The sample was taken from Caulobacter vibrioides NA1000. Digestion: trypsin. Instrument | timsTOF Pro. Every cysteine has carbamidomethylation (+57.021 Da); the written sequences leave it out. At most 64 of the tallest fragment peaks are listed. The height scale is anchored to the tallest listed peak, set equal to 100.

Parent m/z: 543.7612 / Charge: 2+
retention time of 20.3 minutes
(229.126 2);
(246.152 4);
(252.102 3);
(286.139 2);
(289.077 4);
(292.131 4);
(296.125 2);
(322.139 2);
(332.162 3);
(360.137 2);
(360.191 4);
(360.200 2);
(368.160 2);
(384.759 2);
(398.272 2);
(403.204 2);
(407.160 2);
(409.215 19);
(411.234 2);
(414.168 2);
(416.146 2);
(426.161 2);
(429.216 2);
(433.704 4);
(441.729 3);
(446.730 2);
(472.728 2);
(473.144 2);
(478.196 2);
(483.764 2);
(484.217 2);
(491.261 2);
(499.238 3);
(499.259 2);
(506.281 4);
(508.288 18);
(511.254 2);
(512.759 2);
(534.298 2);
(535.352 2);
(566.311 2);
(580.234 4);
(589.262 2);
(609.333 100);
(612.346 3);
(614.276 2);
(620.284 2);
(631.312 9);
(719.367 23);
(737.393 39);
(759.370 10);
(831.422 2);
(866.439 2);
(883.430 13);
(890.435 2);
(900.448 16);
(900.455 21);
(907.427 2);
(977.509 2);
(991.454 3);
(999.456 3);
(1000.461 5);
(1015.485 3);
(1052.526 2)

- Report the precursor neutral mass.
  The calculation (m/z − 1.00728) × 2 returns 1085.508 Da.

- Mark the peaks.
  246.152 (y2) | 409.215 (y3) | 508.288 (y4) | 609.333 (y5) | 737.393 (y6) | 900.455 (y7) | 1015.485 (y8) | 478.196 (b4) | 229.126 (y2-NH3) | 491.261 (y4-NH3) | 360.191 (y6-H2O++) | 883.430 (y7-NH3) | 441.729 (y7-H2O++) | 499.238 (y8-H2O++) | 322.139 (a3) | 292.131 (internal YQ)

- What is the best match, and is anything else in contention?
  ADYQTVYAR (confidence 99%)

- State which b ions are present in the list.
  b4.

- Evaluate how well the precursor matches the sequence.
  That is an error of -5.8 ppm, since the calculated m/z is 543.7644.

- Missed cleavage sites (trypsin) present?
  Zero missed sites.